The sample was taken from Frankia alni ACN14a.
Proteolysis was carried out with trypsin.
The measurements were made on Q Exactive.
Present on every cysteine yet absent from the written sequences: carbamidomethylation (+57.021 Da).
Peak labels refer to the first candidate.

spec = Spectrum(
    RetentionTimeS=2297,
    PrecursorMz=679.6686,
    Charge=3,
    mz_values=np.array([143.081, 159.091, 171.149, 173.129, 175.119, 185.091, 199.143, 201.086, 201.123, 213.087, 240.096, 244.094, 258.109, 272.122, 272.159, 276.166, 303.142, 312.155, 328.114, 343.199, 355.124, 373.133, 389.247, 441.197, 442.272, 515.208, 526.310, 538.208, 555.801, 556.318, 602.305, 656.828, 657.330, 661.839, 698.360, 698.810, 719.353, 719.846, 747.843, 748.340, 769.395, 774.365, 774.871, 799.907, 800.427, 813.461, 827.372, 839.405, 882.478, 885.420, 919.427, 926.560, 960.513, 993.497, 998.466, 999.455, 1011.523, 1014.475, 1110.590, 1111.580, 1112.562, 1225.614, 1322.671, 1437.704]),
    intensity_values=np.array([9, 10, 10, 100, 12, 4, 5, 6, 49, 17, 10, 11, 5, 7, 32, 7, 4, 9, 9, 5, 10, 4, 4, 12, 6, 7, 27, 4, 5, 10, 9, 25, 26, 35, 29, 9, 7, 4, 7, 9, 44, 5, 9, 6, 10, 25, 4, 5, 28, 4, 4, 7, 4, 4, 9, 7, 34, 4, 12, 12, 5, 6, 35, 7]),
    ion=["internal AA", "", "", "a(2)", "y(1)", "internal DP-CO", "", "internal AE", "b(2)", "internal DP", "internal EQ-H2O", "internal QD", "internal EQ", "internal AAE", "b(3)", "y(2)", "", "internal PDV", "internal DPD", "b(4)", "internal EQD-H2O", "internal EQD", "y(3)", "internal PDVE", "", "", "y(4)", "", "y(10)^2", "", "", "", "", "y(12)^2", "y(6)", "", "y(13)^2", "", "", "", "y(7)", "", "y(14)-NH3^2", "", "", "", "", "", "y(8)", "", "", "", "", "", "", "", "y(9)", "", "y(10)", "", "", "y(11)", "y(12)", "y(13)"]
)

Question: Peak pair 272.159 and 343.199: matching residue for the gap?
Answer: The spacing of 71.040 matches alanine (A), whose residue mass is 71.037.

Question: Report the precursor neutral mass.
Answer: 2035.984 Da, the result of (m/z minus 1.00728) times 3.

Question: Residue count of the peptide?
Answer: Length: 19 residues.

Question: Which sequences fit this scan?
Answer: SIAAEQDPDVEIAGDHLTR (firm, 99%)

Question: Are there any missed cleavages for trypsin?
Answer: No.

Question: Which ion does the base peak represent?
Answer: The signal at m/z 173.129 corresponds to a(2), namely the first 2 residues (SI), charge 1+, minus CO.

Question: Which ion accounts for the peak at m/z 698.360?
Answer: The peak at m/z 698.360 is y(6): the last 6 residues (GDHLTR), charge 1+.